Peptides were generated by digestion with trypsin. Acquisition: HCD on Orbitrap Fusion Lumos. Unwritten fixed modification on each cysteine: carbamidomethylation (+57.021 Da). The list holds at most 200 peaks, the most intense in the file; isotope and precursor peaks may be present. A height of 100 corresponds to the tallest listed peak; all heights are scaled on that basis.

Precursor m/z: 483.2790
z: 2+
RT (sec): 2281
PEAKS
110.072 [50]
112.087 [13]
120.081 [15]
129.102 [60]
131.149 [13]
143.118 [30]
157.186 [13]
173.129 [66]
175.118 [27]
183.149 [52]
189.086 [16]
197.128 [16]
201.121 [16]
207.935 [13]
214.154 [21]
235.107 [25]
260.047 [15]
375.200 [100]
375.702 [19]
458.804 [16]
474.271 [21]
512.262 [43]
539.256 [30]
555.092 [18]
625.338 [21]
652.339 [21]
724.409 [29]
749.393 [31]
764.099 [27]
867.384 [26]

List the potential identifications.
QLVIHAER
Est. probability: 99%

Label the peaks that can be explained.
y3 = 375.200, immonium H = 110.072, y4 = 512.262, y6 = 724.409, y1 = 175.118, a2 = 214.154, parent-H2O 2+ = 474.271, y5 = 625.338, immonium R-NH3 = 112.087

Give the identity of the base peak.
m/z 375.200 is y3: the last 3 residues (AER), charge 1+.

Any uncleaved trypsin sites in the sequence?
There are none.